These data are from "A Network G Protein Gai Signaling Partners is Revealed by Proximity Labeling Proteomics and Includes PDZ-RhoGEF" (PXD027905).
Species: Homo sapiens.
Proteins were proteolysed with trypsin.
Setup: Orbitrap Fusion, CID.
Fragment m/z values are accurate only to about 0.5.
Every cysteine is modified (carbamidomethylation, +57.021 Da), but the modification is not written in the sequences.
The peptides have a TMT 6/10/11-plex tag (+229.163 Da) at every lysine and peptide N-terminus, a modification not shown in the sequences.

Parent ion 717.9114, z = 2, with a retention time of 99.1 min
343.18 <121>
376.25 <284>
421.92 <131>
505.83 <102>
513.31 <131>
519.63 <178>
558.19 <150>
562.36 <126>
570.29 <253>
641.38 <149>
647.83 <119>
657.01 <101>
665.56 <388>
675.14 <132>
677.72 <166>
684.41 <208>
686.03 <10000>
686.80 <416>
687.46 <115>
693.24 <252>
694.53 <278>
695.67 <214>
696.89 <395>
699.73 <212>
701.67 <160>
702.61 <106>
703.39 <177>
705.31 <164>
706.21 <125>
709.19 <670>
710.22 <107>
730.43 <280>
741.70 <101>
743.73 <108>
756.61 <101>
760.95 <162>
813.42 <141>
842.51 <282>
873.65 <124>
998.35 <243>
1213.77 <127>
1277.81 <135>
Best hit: LSQM[Oxidation]PAWK
ID confidence: 0.90
Alternatives: -
Elemental formula: C60[13C]8H109N13[15N]2O16S
Intensity explained: 3%
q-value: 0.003
From protein: Phostensin (PPP1R18, Q6NYC8)
Protein's organism: Homo sapiens
Precursor neutral mass: 1433.808 Da
Order taken from the database: L1-M4, P5-W7
Identified fragments: {"y1": 376.25, "y4": 730.43}